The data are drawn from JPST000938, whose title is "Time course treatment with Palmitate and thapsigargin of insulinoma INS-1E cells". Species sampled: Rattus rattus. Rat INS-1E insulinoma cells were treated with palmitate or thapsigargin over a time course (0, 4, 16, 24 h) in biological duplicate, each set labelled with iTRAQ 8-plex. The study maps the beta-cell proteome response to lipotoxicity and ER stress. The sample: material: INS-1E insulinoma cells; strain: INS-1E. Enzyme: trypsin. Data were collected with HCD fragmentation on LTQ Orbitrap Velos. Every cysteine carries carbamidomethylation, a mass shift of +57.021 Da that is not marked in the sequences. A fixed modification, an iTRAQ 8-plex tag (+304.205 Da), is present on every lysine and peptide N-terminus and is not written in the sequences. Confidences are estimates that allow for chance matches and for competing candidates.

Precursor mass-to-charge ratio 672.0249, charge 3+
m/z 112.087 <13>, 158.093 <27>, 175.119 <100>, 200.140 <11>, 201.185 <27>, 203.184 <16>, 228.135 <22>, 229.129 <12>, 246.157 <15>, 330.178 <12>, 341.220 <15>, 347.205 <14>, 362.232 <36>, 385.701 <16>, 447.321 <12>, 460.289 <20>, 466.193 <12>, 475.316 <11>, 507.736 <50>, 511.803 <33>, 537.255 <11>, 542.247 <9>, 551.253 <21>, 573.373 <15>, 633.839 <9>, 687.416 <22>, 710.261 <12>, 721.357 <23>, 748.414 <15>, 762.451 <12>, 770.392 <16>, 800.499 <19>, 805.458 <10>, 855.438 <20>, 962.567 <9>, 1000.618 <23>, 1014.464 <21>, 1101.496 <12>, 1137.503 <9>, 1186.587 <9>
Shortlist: not identified